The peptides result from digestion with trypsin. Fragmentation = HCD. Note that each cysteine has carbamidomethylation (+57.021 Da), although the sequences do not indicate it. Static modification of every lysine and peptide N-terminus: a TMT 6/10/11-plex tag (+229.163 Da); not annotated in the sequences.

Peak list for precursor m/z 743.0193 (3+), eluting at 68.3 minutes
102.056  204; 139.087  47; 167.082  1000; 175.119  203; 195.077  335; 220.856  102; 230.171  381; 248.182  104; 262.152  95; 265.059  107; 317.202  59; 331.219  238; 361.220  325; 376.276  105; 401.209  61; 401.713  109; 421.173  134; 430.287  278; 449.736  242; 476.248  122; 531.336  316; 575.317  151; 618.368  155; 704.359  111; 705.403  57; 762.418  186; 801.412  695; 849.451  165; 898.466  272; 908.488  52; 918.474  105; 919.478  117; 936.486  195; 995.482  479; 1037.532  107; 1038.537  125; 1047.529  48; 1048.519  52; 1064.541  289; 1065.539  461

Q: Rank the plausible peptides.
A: TVTSSGSSEPS(+79.97)PPEVDVSR - 0.99

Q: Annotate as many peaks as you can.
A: 175.119: y1; 262.152: y2; 361.220: y3; 476.248: y4; 575.317: y5; 704.359: y6; 801.412: y7; 401.209: y7^2+; 898.466: y8; 449.736: y8^2+; 331.219: b1; 430.287: b2; 531.336: b3; 618.368: b4; 705.403: b5; 762.418: b6; 849.451: b7; 936.486: b8; 1065.539: b9; 1064.541: y10-H3PO4; 918.474: b8-H2O; 908.488: a8; 1037.532: a9; 265.059: int. PS(+79.97); 102.056: Imm-E; 230.171: cleaved tag; 919.478: b8-H2O 13C; 1038.537: a9 13C

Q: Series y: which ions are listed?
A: y1, y2, y3, y4, y5, y6, y7 and y8.

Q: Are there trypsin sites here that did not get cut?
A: It has none.

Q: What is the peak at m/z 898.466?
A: mz=898.466; ion=y8; description=the last 8 residues (PPEVDVSR), charge 1+

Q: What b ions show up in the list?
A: b1, b2, b3, b4, b5, b6, b7, b8 and b9.